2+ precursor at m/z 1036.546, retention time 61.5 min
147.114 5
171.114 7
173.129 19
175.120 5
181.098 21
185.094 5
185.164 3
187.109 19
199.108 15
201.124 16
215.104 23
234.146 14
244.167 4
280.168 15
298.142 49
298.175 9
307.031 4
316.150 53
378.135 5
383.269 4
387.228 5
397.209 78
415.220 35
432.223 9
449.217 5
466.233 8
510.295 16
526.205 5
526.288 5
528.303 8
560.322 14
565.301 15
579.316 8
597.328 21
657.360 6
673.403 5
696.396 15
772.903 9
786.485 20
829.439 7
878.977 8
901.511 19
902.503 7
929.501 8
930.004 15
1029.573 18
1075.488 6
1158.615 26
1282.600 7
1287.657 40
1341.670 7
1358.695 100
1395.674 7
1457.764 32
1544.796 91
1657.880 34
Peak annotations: y1 +R at 175.12; y3 +QE at 432.22; y4 +K at 560.32; y5 +L at 673.40; y6 +L at 786.49; y7 +D at 901.51; y8 +Q at 1029.57; y9 +E at 1158.62; y10 +E at 1287.66; y11 +A at 1358.70; y12 +V at 1457.76; y13 +S at 1544.80; y13++ at 772.90; y14 +L at 1657.88; y14++ at 829.44; y15++ +V at 878.98; y16++ +T at 929.50; b2 +DV at 215.10; b3 +T at 316.15; b4 +V at 415.22; b5 +L at 528.30; y11-NH3 at 1341.67; b3-H2O at 298.14; b4-H2O at 397.21; b5-H2O at 510.30; b6-H2O at 597.33; b7-H2O at 696.40; a2 at 187.11; a4 at 387.23; int(VA) at 171.11; int(VT-CO) at 173.13; int(VT) at 201.12; y16++ 13C at 930.00
Potential peptides:
* DVTVLSVAEEQDLLKQER, firm
Monoisotopic mass: 2071.0797 Da
Bond coverage: 15 of 17
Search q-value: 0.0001
Source protein: Zinc finger protein 638 (ZNF638, Q14966)
Location: 1662-1679
Species: Homo sapiens
Measured neutral mass: 2071.077 Da

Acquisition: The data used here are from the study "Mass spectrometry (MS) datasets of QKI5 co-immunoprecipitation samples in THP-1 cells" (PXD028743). Sample organism: Homo sapiens. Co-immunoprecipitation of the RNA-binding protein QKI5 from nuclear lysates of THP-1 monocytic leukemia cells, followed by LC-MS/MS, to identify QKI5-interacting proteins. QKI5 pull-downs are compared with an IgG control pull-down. Recorded for this sample: strain: THP-1; material: nuclear lysate; treatment: anti-QKI5 immunoprecipitation. Proteins were cut into peptides with trypsin. These are HCD spectra acquired on Q Exactive.